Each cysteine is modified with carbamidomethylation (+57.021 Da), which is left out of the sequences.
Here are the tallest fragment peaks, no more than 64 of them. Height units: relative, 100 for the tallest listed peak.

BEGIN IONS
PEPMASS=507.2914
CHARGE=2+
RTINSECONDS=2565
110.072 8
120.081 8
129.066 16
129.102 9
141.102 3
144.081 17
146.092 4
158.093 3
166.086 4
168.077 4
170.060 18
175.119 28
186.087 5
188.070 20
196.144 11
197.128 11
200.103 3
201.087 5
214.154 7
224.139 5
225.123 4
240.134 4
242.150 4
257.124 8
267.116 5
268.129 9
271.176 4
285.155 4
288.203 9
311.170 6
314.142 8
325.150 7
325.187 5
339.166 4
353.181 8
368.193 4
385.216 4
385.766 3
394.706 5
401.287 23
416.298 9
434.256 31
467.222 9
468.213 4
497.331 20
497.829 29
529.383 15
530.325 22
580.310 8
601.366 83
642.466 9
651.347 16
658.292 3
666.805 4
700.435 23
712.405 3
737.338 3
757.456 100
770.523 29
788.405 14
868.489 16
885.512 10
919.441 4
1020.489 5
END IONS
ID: GAQGVAELLR
Posterior probability: 0.99
Chemical formula: C43H76N14O14 | Monoisotopic mass: 1012.5665 Da | Explained intensity: 52% | Bonds covered: 8 of 9 | Protein match: Malonyl-CoA-acyl carrier protein transacylase, mitochondrial (MCAT, Q8IVS2) | Position in protein: 31-40 | Residues the ladder does not order: G1-A2
Assigned peaks:
- 175.119: y1
- 288.203: y2
- 401.287: y3
- 530.325: y4
- 601.366: y5
- 700.435: y6
- 757.456: y7
- 885.512: y8
- 129.066: b2
- 257.124: b3
- 314.142: b4
- 158.093: y1-NH3
- 271.176: y2-NH3
- 868.489: y8-NH3
- 434.256: y8-H2O 2+
- 467.222: b6-NH3
- 186.087: int(QG)
- 200.103: int(AQ)
- 201.087: int(AE)
- 285.155: int(QGV)

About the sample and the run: The biological material was derived from Homo sapiens. Fragmentation: HCD.